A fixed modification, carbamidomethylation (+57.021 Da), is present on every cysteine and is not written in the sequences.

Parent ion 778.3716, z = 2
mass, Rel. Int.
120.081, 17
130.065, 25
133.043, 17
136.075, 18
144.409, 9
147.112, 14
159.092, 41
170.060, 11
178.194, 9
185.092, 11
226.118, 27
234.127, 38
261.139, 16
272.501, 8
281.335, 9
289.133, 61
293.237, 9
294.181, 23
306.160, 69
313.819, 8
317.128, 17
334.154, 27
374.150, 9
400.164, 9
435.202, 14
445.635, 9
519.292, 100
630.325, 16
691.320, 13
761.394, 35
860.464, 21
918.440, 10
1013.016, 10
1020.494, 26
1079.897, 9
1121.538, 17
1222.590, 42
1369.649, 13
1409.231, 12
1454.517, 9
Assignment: WFTTCVNQPQFK
Confidence: 0.99
Modifications: only the fixed ones
Error: -0.2 ppm
Matched intensity: 61%
Cleavages seen: 9 of 11
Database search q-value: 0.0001
Organism: Sparus aurata
Neutral mass: 1554.729 Da
Stretches of unproven order: N7-Q8, P9-Q10
Explained peaks:
y1	147.11
y2	294.18
y4	519.29
y6	761.39
y7	860.46
y8	1020.49
y9	1121.54
y10	1222.59
y11	1369.65
b2	334.15
b3	435.20
y5-NH3	630.33
a2	306.16
QP internal	226.12
CVN internal	374.15
immonium F	120.08
immonium C(cam)	133.04
immonium W	159.09

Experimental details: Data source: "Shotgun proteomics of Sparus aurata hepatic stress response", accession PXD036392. This sample is of Sparus aurata origin. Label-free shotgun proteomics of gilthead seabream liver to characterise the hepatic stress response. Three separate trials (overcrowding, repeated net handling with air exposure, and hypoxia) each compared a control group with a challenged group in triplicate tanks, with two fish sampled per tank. Sample conditions: material: liver; trial: net handling; time: 45 days. The proteins were cleaved with trypsin. What were the spectra measured on? Q Exactive.